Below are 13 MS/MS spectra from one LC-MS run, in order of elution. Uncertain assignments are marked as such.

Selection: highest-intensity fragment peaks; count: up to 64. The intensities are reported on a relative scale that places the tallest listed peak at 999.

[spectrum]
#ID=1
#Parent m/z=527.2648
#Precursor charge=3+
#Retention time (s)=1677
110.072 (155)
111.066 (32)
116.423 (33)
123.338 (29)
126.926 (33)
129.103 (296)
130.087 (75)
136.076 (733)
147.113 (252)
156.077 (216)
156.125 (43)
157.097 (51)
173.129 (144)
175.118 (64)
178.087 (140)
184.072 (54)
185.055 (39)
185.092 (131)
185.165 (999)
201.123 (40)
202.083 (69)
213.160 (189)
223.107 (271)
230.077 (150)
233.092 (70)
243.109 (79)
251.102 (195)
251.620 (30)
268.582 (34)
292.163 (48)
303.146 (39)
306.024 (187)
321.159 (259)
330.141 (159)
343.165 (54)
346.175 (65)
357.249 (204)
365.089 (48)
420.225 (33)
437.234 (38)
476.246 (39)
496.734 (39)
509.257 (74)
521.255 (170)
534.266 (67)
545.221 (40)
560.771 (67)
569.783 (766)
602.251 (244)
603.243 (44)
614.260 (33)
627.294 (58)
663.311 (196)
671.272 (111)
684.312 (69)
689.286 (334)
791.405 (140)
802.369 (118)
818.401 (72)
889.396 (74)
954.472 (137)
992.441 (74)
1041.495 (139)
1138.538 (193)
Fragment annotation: no assignments
Sequence: none found

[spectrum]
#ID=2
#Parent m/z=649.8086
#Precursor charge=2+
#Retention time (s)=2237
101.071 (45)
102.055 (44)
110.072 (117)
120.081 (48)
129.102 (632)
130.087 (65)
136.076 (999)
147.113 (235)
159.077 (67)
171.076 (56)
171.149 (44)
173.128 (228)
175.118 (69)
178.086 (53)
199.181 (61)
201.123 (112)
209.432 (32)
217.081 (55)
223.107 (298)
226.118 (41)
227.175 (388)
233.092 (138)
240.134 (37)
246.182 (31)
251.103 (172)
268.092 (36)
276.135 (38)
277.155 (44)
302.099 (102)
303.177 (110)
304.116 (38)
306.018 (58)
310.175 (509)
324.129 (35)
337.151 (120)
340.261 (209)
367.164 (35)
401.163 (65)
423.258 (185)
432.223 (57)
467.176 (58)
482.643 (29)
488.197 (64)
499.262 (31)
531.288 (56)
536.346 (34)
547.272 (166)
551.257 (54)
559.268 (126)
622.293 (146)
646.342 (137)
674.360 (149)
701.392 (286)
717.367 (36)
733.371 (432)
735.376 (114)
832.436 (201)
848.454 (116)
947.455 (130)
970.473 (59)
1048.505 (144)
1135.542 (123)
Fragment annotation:
| m/z | ion |
|---|---|
| 102.055 | immonium E |
| 129.102 | y1-H2O |
| 130.087 | y1-NH3 |
| 136.076 | immonium Y |
| 147.113 | y1 |
| 217.081 | int. TD |
| 223.107 | a2 |
| 233.092 | b2-H2O |
| 246.182 | y2 |
| 251.103 | b2 |
| 302.099 | int. D(+57.02)E |
| 304.116 | int. STD |
| 401.163 | int. VD(+57.02)E |
| 467.176 | b4 |
| 488.197 | int. SVD(+57.02)E |
| 547.272 | y4 |
| 559.268 | y10-H2O²⁺ |
| 646.342 | y5 |
| 733.371 | y6 |
| 832.436 | y7 |
| 947.455 | y8 |
| 1048.505 | y9 |
| 1135.542 | y10 |
Sequence: YSTDVSVD(+57.02)EVK, probability 40% / YSTDVSVDE(+57.02)VK, probability 35%
Positional isomers that this scan does not fully resolve.

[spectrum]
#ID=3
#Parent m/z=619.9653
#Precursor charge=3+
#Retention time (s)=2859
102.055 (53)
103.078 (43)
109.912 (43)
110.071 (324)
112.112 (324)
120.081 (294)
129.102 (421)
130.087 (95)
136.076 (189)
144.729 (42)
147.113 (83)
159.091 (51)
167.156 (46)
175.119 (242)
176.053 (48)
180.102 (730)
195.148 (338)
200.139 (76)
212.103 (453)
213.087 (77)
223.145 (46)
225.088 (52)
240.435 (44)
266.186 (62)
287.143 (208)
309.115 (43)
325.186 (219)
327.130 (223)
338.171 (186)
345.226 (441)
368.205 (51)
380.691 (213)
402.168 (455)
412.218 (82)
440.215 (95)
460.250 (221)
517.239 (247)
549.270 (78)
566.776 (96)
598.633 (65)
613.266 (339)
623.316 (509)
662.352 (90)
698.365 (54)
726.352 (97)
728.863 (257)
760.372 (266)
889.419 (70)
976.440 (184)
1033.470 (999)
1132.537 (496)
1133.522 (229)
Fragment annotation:
| m/z | ion |
|---|---|
| 102.055 | immonium E |
| 110.071 | immonium H |
| 136.076 | immonium Y |
| 175.119 | y1 |
| 212.103 | int. PN |
| 213.087 | int. DP |
| 287.143 | b2 |
| 325.186 | int. PNI |
| 327.130 | int. DPN |
| 345.226 | y3 |
| 380.691 | y6²⁺ |
| 402.168 | b3 |
| 440.215 | int. DPNI |
| 460.250 | y4 |
| 517.239 | y9²⁺ |
| 566.776 | y10²⁺ |
| 613.266 | b5 |
| 623.316 | y5 |
| 726.352 | b6 |
| 728.863 | y13²⁺ |
| 760.372 | y6 |
| 889.419 | y7 |
| 976.440 | y8 |
| 1033.470 | y9 |
| 1132.537 | y10 |
Sequence: (+42.01)-IMDPNIVGSEHYDVAR, probability 90%
Calculated monoisotopic mass: 1856.8727 Da
Backbone bonds with an ion: 12 of 15
Source protein: ATP synthase F(1) complex subunit beta, mitochondrial (ATP5F1B, P06576)
Species: Homo sapiens
Order not fixed by the main ion series: I1-M2, P4-N5, V14-A15

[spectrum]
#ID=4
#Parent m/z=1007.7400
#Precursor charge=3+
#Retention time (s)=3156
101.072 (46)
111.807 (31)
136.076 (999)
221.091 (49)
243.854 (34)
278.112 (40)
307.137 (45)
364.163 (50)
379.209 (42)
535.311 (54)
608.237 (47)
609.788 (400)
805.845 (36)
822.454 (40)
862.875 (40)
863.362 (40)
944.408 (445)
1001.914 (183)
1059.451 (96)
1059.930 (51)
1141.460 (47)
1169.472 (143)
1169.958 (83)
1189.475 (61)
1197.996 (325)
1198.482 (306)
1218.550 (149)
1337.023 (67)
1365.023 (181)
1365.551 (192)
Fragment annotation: no assignments
Sequence: no reliable match

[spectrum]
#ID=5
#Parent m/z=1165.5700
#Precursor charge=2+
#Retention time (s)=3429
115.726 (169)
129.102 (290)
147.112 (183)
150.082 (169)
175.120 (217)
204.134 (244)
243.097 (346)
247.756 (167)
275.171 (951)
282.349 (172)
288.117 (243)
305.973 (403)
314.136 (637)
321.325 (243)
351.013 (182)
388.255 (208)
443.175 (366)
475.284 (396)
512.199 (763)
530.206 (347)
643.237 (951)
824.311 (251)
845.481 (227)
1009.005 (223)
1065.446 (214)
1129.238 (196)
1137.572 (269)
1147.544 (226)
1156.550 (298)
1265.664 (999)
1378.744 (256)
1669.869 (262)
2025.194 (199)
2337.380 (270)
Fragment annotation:
| m/z | ion |
|---|---|
| 129.102 | y1-H2O |
| 147.112 | y1 |
| 204.134 | y2 |
| 243.097 | b2 |
| 275.171 | y3 |
| 288.117 | int. AES |
| 314.136 | b3 |
| 388.255 | y4 |
| 443.175 | b4 |
| 475.284 | y5 |
| 512.199 | b5-H2O |
| 530.206 | b5 |
| 643.237 | b6-H2O |
| 824.311 | b7 |
| 845.481 | y8 |
| 1009.005 | y17²⁺ |
| 1065.446 | b9 |
| 1137.572 | y10 |
| 1156.550 | precursor-H2O²⁺ |
| 1265.664 | y11 |
| 1378.744 | y12 |
| 1669.869 | y14 |
Sequence: (+42.01)-AEAESMYQIKYEELQSLAGK, probability 90%
Calculated monoisotopic mass: 2329.1148 Da
Backbone bonds with an ion: 15 of 19
Source protein: Keratin, type II cytoskeletal 8 (KRT8, P05787)
Species: Homo sapiens
Order not fixed by the main ion series: A1-E2, Y11-E12, E13-Q15

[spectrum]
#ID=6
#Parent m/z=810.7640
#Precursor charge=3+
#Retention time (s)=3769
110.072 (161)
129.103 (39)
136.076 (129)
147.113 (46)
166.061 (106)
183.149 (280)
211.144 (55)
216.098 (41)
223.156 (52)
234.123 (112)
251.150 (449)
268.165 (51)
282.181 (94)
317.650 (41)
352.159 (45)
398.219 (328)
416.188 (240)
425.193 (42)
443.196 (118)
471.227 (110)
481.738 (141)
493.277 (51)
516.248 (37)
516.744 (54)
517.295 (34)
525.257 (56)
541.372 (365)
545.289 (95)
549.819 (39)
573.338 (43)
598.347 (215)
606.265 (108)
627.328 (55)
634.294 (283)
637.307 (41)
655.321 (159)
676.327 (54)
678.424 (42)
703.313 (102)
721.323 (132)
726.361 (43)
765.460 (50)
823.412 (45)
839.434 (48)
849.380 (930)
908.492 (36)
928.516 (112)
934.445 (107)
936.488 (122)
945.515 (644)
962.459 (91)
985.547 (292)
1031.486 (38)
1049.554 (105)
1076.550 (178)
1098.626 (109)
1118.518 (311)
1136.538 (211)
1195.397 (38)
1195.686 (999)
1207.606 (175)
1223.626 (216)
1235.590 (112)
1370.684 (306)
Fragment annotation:
| m/z | ion |
|---|---|
| 110.072 | immonium H |
| 129.103 | y1-H2O |
| 136.076 | immonium Y |
| 147.113 | y1 |
| 183.149 | int. PI-CO |
| 211.144 | int. PI |
| 216.098 | int. SQ |
| 268.165 | int. PIG |
| 282.181 | int. PAL |
| 471.227 | b4 |
| 493.277 | y9²⁺ |
| 541.372 | y5 |
| 549.819 | y10²⁺ |
| 598.347 | y11²⁺ |
| 634.294 | b5 |
| 655.321 | int. PIGYSH |
| 678.424 | y6 |
| 703.313 | b6-H2O |
| 721.323 | b6 |
| 765.460 | y7 |
| 849.380 | b7 |
| 928.516 | y8 |
| 962.459 | b8 |
| 985.547 | y9 |
| 1031.486 | b9-H2O |
| 1098.626 | y10 |
| 1118.518 | b10-H2O |
| 1136.538 | b10 |
| 1195.686 | y11 |
| 1207.606 | a11 |
| 1235.590 | b11 |
Sequence: M(+15.99)LD(-18.01)LYSQISSVPIGYSHPALLK, probability 85%
Calculated monoisotopic mass: 2429.2665 Da
Backbone bonds with an ion: 14 of 21
Source protein: 4-aminobutyrate aminotransferase, mitochondrial (ABAT, P80404)
Species: Homo sapiens
Order not fixed by the main ion series: M1-L4, P18-L21

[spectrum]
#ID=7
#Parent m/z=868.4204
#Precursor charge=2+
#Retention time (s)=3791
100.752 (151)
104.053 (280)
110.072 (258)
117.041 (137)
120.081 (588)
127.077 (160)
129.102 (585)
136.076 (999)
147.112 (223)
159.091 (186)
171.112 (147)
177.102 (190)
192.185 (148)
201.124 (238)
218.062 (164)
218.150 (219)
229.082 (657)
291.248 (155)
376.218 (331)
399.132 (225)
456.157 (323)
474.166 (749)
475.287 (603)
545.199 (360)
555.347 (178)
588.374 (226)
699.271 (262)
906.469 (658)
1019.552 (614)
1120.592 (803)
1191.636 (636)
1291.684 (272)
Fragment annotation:
| m/z | ion |
|---|---|
| 104.053 | immonium M |
| 129.102 | y1-H2O |
| 147.112 | y1 |
| 201.124 | y2-NH3 |
| 218.150 | y2 |
| 229.082 | b2 |
| 376.218 | y4 |
| 399.132 | b4-H2O |
| 456.157 | b5-H2O |
| 474.166 | b5 |
| 475.287 | y5 |
| 545.199 | b6 |
| 588.374 | y6 |
| 699.271 | b8-H2O |
| 906.469 | y9 |
| 1019.552 | y10 |
| 1120.592 | y11 |
| 1191.636 | y12 |
Sequence: (+42.01)-ADMGGAATIC(+57.02)SAIVSAAK, probability 80%

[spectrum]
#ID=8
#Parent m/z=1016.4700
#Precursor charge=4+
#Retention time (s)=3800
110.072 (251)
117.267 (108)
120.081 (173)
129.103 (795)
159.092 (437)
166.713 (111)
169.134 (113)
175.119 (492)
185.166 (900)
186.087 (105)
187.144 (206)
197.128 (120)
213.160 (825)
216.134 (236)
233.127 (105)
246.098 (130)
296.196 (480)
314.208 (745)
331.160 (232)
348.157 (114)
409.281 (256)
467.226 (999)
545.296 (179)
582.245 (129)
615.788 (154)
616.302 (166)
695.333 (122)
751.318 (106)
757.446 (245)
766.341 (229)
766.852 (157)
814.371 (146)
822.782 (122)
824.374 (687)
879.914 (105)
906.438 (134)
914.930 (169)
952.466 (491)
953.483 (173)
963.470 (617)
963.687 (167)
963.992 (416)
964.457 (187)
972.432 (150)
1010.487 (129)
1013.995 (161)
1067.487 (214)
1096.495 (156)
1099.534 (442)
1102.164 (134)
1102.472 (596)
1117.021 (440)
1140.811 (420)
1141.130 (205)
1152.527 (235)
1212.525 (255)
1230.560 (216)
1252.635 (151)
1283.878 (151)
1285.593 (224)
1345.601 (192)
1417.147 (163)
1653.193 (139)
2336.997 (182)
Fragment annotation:
| m/z | ion |
|---|---|
| 110.072 | immonium H |
| 120.081 | immonium F |
| 159.092 | immonium W |
| 175.119 | y1 |
| 185.166 | a2 |
| 213.160 | b2 |
| 216.134 | int. SK |
| 296.196 | b3-H2O |
| 314.208 | b3 |
| 331.160 | int. SKD |
| 409.281 | b4-H2O |
| 467.226 | y3 |
| 582.245 | y4 |
| 615.788 | y9²⁺ |
| 695.333 | y5 |
| 757.446 | b7 |
| 766.341 | y11²⁺ |
| 766.852 | b14-NH3²⁺ |
| 814.371 | y19³⁺ |
| 824.374 | y6 |
| 914.930 | b17²⁺ |
| 952.466 | y7 |
| 964.457 | b18²⁺ |
| 972.432 | y24³⁺ |
| 1013.995 | b19²⁺ |
| 1067.487 | y16²⁺ |
| 1099.534 | y8 |
| 1102.164 | y27³⁺ |
| 1117.021 | y17²⁺ |
| 1152.527 | y18²⁺ |
| 1230.560 | y9 |
| 1345.601 | y10 |
Sequence: LVTISKDPYEAC(+57.02)DGAHAVVIC(+57.02)TEWDMFKELDYER with an M+2 precursor, probability 99%
Calculated monoisotopic mass: 4059.8693 Da
Backbone bonds with an ion: 19 of 33
Source protein: UDP-glucose 6-dehydrogenase (UGDH, O60701)
Species: Homo sapiens
Order not fixed by the main ion series: L1-V2, I4-D7, P8-E10, A11-A15, I20-E23, Y32-E33

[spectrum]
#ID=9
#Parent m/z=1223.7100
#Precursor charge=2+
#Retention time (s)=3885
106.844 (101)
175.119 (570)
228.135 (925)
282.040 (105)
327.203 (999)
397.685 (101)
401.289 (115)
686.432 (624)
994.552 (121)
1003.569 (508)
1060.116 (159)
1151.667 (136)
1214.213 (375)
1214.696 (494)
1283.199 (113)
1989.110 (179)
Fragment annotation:
| m/z | ion |
|---|---|
| 175.119 | y1 |
| 228.135 | b2 |
| 327.203 | b3 |
| 401.289 | y3 |
| 686.432 | y5 |
| 994.552 | y20-NH3²⁺ |
Sequence: INVLPLGSGAIAGNPLGVDRELLR with an M+2 precursor, probability 40% / INVLPLGSGAIAGN(+0.98)PLGVDRELLR with an M+1 precursor, probability 20%
Deamidation and a 13C precursor both add about 1 Da.

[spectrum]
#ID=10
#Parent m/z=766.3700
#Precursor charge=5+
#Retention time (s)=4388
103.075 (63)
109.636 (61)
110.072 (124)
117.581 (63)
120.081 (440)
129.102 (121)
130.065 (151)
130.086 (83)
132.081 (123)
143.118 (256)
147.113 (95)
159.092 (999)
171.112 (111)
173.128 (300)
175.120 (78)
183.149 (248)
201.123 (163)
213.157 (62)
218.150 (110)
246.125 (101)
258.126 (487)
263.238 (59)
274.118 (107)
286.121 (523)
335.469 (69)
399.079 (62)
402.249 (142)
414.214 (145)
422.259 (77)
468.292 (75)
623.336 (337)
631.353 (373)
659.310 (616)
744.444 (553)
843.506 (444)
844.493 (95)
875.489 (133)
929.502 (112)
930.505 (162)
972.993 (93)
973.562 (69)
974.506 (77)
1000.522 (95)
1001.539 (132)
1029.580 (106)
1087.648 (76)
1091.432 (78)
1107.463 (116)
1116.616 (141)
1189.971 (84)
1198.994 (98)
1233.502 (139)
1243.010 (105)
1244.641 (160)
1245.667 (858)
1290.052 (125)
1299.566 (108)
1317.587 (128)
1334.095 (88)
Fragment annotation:
| m/z | ion |
|---|---|
| 110.072 | immonium H |
| 120.081 | immonium F |
| 129.102 | y1-H2O |
| 130.086 | y1-NH3 |
| 147.113 | y1 |
| 159.092 | immonium W |
| 173.128 | a2 |
| 201.123 | b2 |
| 218.150 | y2 |
| 414.214 | int. LYH |
| 422.259 | y7²⁺ |
| 468.292 | y4 |
| 631.353 | y5 |
| 744.444 | y6 |
| 843.506 | y7 |
| 1029.580 | y8 |
| 1116.616 | y9 |
| 1290.052 | b24-H2O²⁺ |
| 1299.566 | b12-NH3 |
Sequence: LSDEDIRAEADTFMFEGHDTTASGLSWVLYHLAK with an M+2 precursor, probability 90%
Calculated monoisotopic mass: 3824.7992 Da
Backbone bonds with an ion: 9 of 33
Order not fixed by the main ion series: L1-S2, D3-L25, H31-L32

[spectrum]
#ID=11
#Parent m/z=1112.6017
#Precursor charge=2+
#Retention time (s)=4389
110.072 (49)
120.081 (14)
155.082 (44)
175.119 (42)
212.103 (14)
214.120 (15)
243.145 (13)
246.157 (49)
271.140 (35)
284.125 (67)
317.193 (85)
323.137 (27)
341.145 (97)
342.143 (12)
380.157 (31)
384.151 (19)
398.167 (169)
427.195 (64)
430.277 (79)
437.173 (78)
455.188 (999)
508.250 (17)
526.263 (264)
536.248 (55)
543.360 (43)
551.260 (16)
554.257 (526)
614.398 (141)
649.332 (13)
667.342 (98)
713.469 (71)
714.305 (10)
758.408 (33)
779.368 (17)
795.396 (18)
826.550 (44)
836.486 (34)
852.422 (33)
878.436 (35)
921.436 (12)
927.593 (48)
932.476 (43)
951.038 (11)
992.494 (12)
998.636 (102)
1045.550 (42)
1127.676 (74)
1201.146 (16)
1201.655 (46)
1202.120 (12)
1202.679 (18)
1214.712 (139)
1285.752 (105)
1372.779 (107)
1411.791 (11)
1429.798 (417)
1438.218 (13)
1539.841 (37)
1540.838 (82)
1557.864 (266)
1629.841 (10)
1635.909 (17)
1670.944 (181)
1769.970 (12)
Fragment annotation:
| m/z | ion |
|---|---|
| 155.082 | b2 |
| 175.119 | y1 |
| 214.120 | int. GGV |
| 246.157 | y2 |
| 271.140 | int. GGGV |
| 284.125 | b3 |
| 317.193 | y3 |
| 323.137 | b4-H2O |
| 341.145 | b4 |
| 380.157 | b5-H2O |
| 398.167 | b5 |
| 427.195 | a6 |
| 430.277 | y4 |
| 455.188 | b6 |
| 526.263 | a7 |
| 536.248 | b7-H2O |
| 543.360 | y5 |
| 554.257 | b7 |
| 614.398 | y6 |
| 649.332 | b8-H2O |
| 667.342 | b8 |
| 713.469 | y7 |
| 795.396 | b9 |
| 826.550 | y8 |
| 852.422 | b10 |
| 921.436 | b11-H2O |
| 927.593 | y9 |
| 998.636 | y10 |
| 1127.676 | y11 |
| 1214.712 | y12 |
| 1285.752 | y13 |
| 1372.779 | y14 |
| 1411.791 | y15-H2O |
| 1429.798 | y15 |
| 1539.841 | y16-H2O |
| 1540.838 | y16-NH3 |
| 1557.864 | y16 |
| 1670.944 | y17 |
Sequence: (+26.02)-AGEGGGVIQGSASEATLVALLAAR, probability 85%
Calculated monoisotopic mass: 2223.1859 Da
Backbone bonds with an ion: 22 of 23
Source protein: Aromatic-L-amino-acid decarboxylase (DDC, P20711)
Species: Homo sapiens
Order not fixed by the main ion series: A1-G2

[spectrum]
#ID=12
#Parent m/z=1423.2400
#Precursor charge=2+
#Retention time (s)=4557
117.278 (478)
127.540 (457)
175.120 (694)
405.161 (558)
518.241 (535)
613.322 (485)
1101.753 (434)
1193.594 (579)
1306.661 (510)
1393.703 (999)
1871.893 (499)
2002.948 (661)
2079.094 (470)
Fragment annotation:
| m/z | ion |
|---|---|
| 175.120 | y1 |
| 405.161 | b4 |
| 518.241 | b5 |
| 613.322 | b6-H2O |
| 1193.594 | y11 |
| 1306.661 | y12 |
| 1393.703 | y13 |
| 1871.893 | y17 |
| 2002.948 | y18 |
Sequence: TTSDLLLVMSN(+0.98)LYSLNAGSLTMSEKR, probability 80% / TTSDLLLVMSNLYSLNAGSLTMSEKR with an M+1 precursor, probability 10%
Deamidation and a 13C precursor both add about 1 Da.
Source protein: UTP--glucose-1-phosphate uridylyltransferase (UGP2, Q16851)
Species: Homo sapiens

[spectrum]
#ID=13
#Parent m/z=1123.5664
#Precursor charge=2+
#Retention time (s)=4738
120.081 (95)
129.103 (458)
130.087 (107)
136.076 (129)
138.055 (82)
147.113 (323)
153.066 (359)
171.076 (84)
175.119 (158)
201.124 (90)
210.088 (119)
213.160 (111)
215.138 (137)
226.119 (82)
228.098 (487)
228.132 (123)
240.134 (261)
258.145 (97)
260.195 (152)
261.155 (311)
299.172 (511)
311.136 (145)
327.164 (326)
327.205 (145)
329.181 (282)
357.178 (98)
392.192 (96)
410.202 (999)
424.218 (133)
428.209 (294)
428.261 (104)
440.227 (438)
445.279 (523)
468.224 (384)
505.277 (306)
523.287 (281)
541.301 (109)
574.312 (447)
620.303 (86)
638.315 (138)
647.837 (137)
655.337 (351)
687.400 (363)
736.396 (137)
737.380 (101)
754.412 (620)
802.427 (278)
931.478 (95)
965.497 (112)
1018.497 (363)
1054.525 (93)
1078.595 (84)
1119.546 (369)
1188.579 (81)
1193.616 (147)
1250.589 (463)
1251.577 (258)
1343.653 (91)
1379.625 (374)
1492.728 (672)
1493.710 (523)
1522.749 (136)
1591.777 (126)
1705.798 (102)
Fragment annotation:
| m/z | ion |
|---|---|
| 129.103 | y1-H2O |
| 130.087 | y1-NH3 |
| 147.113 | y1 |
| 153.066 | b2-H2O |
| 171.076 | b2 |
| 201.124 | int. VT |
| 210.088 | b3-H2O |
| 213.160 | int. VL |
| 215.138 | int. TL |
| 228.098 | b3 |
| 228.132 | int. LN |
| 240.134 | int. GVT-H2O |
| 258.145 | int. GVT |
| 260.195 | y2 |
| 299.172 | a4 |
| 327.164 | b4 |
| 329.181 | int. TLN |
| 357.178 | int. LEN |
| 410.202 | b5-H2O |
| 428.209 | b5 |
| 445.279 | y4 |
| 523.287 | b6-H2O |
| 541.301 | b6 |
| 574.312 | y5 |
| 638.315 | b7-NH3 |
| 655.337 | b7 |
| 687.400 | y6 |
| 736.396 | b8-H2O |
| 737.380 | b8-NH3 |
| 754.412 | b8 |
| 802.427 | y7 |
| 931.478 | y8 |
| 1018.497 | y9 |
| 1119.546 | y10 |
| 1250.589 | y11 |
| 1379.625 | y12 |
| 1492.728 | y13 |
| 1591.777 | y14 |
| 1705.798 | y15 |
Sequence: (+42.01)-GAGVTLNVLEMTSEDLENALK, probability 35%

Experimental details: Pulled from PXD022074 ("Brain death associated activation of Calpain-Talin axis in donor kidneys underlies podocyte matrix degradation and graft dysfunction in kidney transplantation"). Species of origin: Homo sapiens. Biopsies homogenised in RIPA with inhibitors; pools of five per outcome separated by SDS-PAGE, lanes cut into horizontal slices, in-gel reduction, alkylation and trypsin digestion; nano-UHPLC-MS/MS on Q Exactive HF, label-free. Sample conditions: run type: fraction series; material: kidney cortex biopsy, pooled; fraction: gel slice 13. Digestion protease: trypsin. Which instrument? Q Exactive HF.